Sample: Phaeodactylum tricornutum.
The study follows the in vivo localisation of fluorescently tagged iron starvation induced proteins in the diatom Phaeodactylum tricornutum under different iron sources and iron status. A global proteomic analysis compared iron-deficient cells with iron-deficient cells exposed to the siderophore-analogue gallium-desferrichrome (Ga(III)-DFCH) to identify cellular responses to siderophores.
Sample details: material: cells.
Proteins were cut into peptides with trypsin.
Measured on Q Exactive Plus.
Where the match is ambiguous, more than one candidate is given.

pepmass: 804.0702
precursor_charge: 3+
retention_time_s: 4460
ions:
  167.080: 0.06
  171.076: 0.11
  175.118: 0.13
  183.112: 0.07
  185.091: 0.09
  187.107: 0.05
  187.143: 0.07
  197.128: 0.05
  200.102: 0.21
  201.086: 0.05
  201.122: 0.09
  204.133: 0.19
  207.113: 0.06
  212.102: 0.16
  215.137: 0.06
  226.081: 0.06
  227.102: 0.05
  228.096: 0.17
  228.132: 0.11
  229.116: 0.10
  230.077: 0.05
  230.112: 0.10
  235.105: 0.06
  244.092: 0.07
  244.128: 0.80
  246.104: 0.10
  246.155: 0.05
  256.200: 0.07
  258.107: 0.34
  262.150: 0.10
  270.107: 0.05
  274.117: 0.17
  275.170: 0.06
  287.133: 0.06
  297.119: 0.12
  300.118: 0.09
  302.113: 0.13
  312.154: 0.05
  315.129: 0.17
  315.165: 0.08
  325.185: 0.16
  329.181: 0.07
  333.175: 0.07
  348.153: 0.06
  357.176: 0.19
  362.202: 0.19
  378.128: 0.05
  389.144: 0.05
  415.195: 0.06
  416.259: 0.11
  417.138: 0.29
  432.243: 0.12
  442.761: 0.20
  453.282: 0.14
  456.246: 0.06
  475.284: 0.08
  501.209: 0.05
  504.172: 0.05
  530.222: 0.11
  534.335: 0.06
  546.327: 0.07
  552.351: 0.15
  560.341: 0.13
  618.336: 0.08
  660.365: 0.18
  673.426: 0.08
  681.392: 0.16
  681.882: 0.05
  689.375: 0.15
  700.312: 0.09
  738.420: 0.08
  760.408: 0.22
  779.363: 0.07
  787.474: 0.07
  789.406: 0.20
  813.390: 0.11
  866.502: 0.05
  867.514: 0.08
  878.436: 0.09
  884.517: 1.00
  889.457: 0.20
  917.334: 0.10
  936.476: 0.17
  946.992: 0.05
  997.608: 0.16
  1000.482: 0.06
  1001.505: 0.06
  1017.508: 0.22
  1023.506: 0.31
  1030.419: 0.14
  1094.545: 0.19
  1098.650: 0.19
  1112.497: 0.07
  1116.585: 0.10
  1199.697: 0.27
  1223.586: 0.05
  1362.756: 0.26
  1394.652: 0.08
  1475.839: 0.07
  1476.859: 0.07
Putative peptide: SGTSWDDWLYTTLPNLKVEGK
How sure: 0.99
PTMs: none
Formula: C110H164N26O35
Precursor mass error: +1.5 ppm
Backbone bonds with an ion: 11 of 20
Neutral mass: 2409.189 Da
Assigned peaks:
y2	204.133
y3	333.175
y4	432.243
y5	560.341
y6	673.426
y8	884.517
y8++	442.761
y9	997.608
y10	1098.650
y11	1199.697
y12	1362.756
y12++	681.882
y13	1475.839
y13++	738.420
y2-NH3	187.107
y3-H2O	315.165
y8-H2O	866.502
b3-H2O	228.096
b4-H2O	315.129
b5-H2O	501.209
b8-H2O	917.334
b9-H2O	1030.419
int(LPN)	325.185
int(SWD)	389.144
int(DWL)	415.195
int(WDD)	417.138
int(PNLK)	453.282
int(SWDD)	504.172
int(DDWL)	530.222
int(PNLKV)	552.351
int(PNLKVE)	681.392
Probable second peptide in the scan: GAEVVDFDWGNEASFENALSGAK [z=3] - b3 258.107, y3 275.170, b4 357.176, y4 362.202, b5 456.246, y5 475.284, y7 660.365, y8 789.406, y9 936.476, y10 1023.506, y11 1094.545, y12 1223.586, y14 1394.652